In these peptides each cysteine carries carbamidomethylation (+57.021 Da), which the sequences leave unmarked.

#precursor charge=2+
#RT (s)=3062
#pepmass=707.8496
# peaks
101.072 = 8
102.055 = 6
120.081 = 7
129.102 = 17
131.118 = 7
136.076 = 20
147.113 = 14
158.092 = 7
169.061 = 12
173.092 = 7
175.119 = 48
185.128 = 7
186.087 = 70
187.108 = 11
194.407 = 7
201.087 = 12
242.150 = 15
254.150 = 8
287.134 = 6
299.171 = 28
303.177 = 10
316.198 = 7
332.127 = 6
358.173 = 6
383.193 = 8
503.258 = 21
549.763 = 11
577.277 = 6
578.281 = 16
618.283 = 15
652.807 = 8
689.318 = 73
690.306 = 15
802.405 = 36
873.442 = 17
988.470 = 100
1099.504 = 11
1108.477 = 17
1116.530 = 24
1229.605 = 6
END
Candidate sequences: {"ANLQN(deam)AIADAEQR": "99%"}
PTMs: deamidation on N5; Theoretical neutral mass: 1413.6848 Da; Precursor error: -0.1 ppm; Explained intensity: 74%; Species: Homo sapiens
Peak identities:
101.07,imm Q
102.06,imm E
158.09,a2
169.06,b2-17
173.09,internal-AE-28
175.12,y1
185.13,internal-AI
186.09,b2
201.09,internal-AE
242.15,internal-LQ
299.17,b3
303.18,y2
503.26,y4
549.76,y10-18^2+
618.28,y5
689.32,y6
802.41,y7
873.44,y8
988.47,y9
1099.50,y10-17
1116.53,y10
1229.61,y11

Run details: Material from Homo sapiens was analysed. The sample: material: saliva; clinical group: healthy; fraction: 4. Fragmented using HCD.